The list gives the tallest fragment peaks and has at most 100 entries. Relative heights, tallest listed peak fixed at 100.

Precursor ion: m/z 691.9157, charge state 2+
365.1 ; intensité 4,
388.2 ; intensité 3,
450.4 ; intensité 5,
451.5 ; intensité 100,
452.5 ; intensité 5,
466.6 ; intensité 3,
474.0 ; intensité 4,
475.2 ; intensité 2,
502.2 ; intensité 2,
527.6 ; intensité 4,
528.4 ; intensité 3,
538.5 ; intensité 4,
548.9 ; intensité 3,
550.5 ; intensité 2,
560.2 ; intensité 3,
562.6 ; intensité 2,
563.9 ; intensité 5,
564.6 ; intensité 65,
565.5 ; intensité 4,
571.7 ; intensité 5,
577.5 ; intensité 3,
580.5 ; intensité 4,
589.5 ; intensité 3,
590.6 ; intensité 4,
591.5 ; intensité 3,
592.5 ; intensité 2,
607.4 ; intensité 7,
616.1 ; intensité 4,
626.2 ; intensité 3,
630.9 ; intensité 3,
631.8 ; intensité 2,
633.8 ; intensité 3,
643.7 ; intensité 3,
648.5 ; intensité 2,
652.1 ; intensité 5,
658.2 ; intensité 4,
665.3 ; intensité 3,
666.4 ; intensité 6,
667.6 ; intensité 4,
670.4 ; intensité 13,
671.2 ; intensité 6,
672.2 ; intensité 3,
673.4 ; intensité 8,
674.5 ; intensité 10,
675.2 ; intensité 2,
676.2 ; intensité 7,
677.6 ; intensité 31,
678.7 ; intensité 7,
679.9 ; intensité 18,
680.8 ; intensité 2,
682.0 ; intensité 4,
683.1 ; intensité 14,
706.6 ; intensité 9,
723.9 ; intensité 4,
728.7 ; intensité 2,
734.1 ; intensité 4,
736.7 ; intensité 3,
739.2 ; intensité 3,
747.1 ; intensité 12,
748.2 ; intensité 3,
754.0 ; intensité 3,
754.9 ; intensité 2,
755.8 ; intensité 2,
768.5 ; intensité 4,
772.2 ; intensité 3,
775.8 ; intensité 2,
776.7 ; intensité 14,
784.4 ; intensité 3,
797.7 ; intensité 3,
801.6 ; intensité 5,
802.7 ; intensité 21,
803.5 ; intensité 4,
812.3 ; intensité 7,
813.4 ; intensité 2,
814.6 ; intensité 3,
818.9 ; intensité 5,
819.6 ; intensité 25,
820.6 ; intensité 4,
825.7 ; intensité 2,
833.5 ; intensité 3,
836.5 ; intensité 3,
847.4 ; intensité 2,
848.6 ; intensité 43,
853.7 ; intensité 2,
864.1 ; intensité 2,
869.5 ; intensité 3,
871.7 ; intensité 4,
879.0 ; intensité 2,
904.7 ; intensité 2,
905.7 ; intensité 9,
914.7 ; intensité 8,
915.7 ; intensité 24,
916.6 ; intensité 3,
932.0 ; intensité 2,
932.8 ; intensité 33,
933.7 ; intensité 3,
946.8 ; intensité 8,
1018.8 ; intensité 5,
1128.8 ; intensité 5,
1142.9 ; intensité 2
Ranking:
* NSYLEVLLK(+304.21) (99%)
Elemental formula: C58[13C]7H108N12[15N]2O18; Mass error: +1.9 ppm; Intensity explained: 54%; Bonds covered: 6 of 8; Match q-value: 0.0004; Protein: Protein disulfide-isomerase A6 (PDIA6, Q15084); Position in protein: 314-322
Peak identities:
451.5 → y1 +K(+304.21)
564.6 → y2 +L
677.6 → y3 +L
776.7 → y4 +V
905.7 → y5 +E
1018.8 → y6 +L
607.4 → b5
706.6 → b6 +V
819.6 → b7 +L
932.8 → b8 +L
589.5 → b5-H2O
801.6 → b7-H2O
802.7 → b7-NH3
914.7 → b8-H2O
915.7 → b8-NH3
683.1 → precursor-H2O++
452.5 → y1 iso1
565.5 → y2 iso1
678.7 → y3 iso1
803.5 → b7-NH3 iso1
820.6 → b7 iso1
916.6 → b8-NH3 iso1
933.7 → b8 iso1

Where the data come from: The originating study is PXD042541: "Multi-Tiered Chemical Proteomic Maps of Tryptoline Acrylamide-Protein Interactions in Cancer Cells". Species of origin: Homo sapiens. Experimental condition: strain: Ramos; material: cells. The protease used was trypsin. Acquired with CID fragmentation. Fragment masses are of low resolution, good to about 0.5 m/z.